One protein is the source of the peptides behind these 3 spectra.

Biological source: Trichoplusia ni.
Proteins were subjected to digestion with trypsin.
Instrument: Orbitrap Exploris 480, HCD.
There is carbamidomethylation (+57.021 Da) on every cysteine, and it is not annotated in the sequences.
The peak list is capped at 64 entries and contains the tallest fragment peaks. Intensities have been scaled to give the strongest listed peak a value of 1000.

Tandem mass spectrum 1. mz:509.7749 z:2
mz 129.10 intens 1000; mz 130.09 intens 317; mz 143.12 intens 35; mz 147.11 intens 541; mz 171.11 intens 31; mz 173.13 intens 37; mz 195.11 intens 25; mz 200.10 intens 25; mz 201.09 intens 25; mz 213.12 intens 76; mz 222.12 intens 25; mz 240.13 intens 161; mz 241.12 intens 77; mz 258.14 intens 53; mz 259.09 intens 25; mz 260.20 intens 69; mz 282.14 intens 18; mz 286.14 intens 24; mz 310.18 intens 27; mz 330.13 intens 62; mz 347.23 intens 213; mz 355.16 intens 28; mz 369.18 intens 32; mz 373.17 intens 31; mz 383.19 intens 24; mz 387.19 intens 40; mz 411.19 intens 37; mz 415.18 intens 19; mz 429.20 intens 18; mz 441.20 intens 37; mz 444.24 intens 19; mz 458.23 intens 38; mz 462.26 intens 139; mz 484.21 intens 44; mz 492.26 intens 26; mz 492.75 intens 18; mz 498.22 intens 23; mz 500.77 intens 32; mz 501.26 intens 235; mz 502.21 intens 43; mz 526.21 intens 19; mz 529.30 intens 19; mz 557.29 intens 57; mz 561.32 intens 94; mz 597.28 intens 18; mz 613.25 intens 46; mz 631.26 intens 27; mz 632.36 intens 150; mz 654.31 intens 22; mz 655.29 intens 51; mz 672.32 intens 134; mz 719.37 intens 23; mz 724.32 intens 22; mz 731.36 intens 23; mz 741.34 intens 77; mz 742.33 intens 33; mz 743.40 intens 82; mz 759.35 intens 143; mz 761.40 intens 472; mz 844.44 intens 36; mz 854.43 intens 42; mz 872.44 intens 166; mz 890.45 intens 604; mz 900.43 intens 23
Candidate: KEEAVDSIK
Match probability: 99%
Peak annotations: y1-H2O 129.10; y1-NH3 130.09; internal-AV-CO 143.12; y1 147.11; internal-AV 171.11; internal-EA 201.09; b2-H2O 240.13; b2-NH3 241.12; b2 258.14; internal-EE 259.09; y2 260.20; internal-AVD 286.14; internal-EEA 330.13; y3 347.23; b3-H2O 369.18; internal-AVDS 373.17; b3 387.19; internal-EAVD 415.18; internal-EEAV 429.20; b4-NH3 441.20; y4-H2O 444.24; b4 458.23; y4 462.26; precursor-H2O^2+ 500.77; precursor-NH3^2+ 501.26; a5 529.30; b5 557.29; y5 561.32; y6 632.36; b6-H2O 654.31; b6-NH3 655.29; b6 672.32; a7 731.36; b7-H2O 741.34; b7-NH3 742.33; y7-H2O 743.40; b7 759.35; y7 761.40; a8 844.44; b8-H2O 854.43; b8 872.44; y8 890.45

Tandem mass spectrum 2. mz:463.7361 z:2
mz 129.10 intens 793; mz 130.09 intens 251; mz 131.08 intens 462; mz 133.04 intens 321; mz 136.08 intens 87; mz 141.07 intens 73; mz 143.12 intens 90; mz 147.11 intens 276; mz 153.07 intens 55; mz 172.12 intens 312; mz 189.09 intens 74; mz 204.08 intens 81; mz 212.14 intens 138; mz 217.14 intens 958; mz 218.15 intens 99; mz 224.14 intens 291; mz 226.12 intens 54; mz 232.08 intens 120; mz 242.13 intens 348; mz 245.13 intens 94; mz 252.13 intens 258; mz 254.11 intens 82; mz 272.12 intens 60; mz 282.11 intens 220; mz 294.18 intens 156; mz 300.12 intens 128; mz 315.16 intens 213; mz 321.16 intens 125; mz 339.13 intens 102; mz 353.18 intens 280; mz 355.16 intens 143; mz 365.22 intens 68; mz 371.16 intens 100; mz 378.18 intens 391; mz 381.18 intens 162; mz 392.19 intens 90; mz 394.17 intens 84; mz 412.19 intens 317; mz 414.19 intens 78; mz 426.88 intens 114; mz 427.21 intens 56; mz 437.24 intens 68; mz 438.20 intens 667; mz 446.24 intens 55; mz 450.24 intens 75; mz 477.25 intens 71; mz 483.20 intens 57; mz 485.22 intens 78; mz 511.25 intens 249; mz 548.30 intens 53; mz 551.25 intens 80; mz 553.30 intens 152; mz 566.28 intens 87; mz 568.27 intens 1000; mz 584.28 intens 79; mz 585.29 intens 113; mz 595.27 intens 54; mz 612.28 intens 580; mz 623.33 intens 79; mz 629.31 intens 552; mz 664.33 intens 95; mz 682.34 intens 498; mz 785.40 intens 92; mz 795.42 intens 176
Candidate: MIESTAFK
Match probability: 98%
Peak annotations: y1-H2O 129.10; y1-NH3 130.09; y1 147.11; a2 217.14; b2 245.13; y2 294.18; y3 365.22; y5 553.30; y6-H2O 664.33; y6 682.34; y7 795.42

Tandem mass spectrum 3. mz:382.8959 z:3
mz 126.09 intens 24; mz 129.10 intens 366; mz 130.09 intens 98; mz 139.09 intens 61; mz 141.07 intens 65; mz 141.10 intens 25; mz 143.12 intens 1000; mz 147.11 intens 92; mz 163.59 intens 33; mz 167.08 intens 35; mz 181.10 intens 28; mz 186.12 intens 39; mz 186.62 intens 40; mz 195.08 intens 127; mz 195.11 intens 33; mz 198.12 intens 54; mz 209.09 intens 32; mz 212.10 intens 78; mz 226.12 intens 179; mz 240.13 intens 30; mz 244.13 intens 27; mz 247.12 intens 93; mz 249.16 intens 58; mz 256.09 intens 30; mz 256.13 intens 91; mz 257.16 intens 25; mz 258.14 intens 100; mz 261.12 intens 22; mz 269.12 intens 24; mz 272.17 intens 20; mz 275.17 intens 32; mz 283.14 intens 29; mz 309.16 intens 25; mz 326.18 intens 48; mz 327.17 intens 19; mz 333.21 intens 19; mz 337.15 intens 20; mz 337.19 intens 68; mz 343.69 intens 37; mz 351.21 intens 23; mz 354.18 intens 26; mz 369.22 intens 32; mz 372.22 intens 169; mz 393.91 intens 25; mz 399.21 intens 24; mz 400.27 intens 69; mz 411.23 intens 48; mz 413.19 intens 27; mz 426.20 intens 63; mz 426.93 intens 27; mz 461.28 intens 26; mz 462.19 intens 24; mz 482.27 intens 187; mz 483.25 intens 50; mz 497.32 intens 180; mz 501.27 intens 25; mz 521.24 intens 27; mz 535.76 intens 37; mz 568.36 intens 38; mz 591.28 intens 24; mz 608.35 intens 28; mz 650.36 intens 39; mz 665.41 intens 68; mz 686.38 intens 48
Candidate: KPNAAPAPPRK
Match probability: 99%
Peak annotations: y1-H2O 129.10; y1-NH3 130.09; y1 147.11; y4^2+ 249.16; y6^2+ 333.21; y3 400.27; b4 411.23; b5 482.27; y4 497.32; y5 568.36; b7 650.36; y6 665.41

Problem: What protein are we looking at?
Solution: [histone H3]-lysine(4) N-trimethyltransferase (LOC113503142, A0A7E5WK94).